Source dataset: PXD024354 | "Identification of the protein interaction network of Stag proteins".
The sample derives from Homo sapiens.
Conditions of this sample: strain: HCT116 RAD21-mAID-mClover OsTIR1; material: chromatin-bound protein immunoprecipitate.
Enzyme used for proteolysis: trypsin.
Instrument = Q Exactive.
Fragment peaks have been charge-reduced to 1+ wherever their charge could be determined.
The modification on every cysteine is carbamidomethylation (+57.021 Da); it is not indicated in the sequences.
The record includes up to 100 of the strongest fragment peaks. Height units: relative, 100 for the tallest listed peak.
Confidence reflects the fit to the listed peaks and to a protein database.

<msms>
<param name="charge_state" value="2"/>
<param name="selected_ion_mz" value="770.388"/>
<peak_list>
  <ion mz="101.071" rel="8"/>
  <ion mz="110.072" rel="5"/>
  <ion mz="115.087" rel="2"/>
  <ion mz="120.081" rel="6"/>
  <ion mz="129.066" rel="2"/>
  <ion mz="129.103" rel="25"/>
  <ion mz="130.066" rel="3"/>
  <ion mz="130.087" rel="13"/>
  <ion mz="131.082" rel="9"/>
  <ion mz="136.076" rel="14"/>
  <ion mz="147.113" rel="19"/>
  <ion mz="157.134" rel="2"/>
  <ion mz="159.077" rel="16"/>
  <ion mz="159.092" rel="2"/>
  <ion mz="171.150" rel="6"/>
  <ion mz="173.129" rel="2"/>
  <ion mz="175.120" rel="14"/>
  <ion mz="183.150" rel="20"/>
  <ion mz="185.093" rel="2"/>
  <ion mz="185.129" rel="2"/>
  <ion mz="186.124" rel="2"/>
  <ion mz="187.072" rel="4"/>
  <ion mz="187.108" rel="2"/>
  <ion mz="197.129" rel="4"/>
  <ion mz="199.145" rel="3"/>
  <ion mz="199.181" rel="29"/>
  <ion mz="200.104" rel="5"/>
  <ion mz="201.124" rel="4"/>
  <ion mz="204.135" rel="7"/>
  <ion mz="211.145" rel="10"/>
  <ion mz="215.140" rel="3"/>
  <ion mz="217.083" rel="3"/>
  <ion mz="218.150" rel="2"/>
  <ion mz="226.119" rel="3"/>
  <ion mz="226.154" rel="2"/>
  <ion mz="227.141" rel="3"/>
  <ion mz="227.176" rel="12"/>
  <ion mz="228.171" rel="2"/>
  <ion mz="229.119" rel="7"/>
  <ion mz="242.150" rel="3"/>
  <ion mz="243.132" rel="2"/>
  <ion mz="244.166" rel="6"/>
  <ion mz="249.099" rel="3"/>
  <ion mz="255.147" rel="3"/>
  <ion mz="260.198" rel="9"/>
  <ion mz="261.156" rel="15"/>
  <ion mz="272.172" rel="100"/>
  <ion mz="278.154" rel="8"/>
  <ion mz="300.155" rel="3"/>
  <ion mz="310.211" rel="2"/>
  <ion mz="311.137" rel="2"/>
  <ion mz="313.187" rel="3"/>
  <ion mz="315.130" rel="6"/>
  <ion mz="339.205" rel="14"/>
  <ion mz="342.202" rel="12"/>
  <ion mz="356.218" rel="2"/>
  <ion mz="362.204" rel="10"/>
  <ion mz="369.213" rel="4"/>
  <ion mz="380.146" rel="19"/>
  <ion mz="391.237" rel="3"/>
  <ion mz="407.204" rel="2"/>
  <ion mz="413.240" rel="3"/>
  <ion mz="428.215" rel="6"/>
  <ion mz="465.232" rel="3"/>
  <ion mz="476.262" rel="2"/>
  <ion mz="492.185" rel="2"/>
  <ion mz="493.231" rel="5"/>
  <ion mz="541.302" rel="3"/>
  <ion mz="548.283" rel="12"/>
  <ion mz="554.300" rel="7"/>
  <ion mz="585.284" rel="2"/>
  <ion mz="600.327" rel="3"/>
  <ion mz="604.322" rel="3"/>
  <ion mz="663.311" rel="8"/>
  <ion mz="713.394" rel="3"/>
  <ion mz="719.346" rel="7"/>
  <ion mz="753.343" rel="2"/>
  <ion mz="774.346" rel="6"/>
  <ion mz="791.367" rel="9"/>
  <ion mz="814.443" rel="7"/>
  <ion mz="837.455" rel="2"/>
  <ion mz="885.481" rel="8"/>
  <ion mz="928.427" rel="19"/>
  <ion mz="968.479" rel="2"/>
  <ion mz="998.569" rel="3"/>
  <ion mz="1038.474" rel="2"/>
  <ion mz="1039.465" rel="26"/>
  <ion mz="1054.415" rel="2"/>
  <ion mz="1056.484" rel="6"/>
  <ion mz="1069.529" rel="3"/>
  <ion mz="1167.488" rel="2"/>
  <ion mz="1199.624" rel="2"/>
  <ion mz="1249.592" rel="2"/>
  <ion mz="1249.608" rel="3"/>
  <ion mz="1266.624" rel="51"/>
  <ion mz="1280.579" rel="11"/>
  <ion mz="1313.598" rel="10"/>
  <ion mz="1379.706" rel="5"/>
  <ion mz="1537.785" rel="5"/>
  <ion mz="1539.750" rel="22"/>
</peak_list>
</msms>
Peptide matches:
  IIDETMAQLQDLK + a sodium ion in place of a proton (+21.982 Da) (site open) (prob. 0.75)
  none of these (prob. 0.25)
Observed mass: 1538.761 Da
Marked peaks: 147.113 is y1 +K; 260.198 is y2 +L; 837.455 is y7; 968.479 is y8 +M; 1069.529 is y9 +T; 1313.598 is y11 +DE; 227.176 is b2 +II; 342.202 is b3 +D; 1280.579 is b11; 129.103 is y1-H2O; 130.087 is y1-NH3; 199.181 is a2; 101.071 is Q immonium